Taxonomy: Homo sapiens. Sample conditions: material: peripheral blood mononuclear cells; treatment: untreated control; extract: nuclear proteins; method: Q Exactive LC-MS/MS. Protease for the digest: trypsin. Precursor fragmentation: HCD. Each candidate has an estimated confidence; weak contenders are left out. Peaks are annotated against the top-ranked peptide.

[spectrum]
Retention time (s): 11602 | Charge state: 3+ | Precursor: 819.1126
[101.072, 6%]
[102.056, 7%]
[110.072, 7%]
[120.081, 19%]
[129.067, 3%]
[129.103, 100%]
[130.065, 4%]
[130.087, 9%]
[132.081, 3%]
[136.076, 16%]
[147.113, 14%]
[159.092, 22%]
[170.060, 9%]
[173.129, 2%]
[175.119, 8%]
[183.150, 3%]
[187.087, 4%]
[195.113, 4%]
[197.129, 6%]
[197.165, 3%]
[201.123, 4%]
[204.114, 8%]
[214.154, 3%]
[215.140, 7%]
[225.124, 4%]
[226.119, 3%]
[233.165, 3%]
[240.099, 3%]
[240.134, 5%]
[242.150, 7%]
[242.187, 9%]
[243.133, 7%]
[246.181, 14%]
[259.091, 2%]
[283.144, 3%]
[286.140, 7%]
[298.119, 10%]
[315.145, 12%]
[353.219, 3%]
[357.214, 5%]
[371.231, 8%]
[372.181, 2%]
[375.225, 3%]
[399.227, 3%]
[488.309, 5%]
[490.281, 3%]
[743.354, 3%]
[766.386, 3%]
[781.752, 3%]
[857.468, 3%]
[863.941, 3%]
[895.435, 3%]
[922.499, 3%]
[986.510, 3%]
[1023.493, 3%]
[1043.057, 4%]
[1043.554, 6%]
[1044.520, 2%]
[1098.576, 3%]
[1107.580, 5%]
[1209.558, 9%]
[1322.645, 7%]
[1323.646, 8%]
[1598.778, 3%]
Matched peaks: 147.113 [y1]; 246.181 [y2]; 375.225 [y3]; 488.309 [y4]; 857.468 [y14^2]; 986.510 [y16^2]; 1043.057 [y17^2]; 1107.580 [y18^2]; 242.187 [b2]; 371.231 [b3]; 863.941 [b14^2]; 129.103 [y1-18]; 130.087 [y1-17]; 357.214 [y3-18]; 1098.576 [y18-18^2]; 353.219 [b3-18]; 101.072 [immonium Q]; 102.056 [immonium E]; 1043.554 [y17^2 M+1]
Proposed sequence: IKELEEMQQRLQEALQLEVK (90%)
Modifications: none
Elemental formula: C106H183N29O35S
Monoisotopic mass: 2454.3152 Da
Protein match: Differentially expressed in FDCP 6 homolog (DEF6, Q9H4E7)
Protein positions: 428-447
Protein's organism: Homo sapiens
Residues the ladder does not order: I1-K2, M7-A14, L15-Q16